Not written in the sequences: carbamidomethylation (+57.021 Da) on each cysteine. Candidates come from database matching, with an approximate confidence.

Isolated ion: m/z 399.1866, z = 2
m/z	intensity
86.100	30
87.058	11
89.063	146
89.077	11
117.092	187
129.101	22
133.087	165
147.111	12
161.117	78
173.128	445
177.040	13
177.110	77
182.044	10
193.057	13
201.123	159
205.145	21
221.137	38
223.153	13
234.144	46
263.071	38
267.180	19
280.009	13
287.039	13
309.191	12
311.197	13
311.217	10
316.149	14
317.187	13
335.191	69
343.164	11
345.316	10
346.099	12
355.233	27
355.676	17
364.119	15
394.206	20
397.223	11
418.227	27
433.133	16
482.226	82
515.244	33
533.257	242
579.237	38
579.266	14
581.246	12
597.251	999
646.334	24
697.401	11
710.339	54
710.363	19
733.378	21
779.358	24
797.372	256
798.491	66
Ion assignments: 147.111: y1, 234.144: y2, 335.191: y3, 482.226: y4, 597.251: y5, 710.339: y6, 201.123: b2, 316.149: b3, 129.101: y1-H2O, 418.227: y4-CH4SO, 533.257: y5-CH4SO, 579.237: y5-H2O, 646.334: y6-CH4SO, 173.128: a2, 797.372: p
Sequences that fit:
1. SLDM[Oxidation]TSK [99%]
Modified residues: oxidation on M4 | Chemical formula: C31H56N8O14S | Mass error: -6.3 ppm | Bonds covered: 6 of 6 | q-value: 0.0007 | Measured neutral mass: 796.359 Da | Order not fixed by the main ion series: none

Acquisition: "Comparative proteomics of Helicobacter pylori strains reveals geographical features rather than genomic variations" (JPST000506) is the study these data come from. Recorded for this sample: organism: Helicobacter pylori. Digestion protease: trypsin.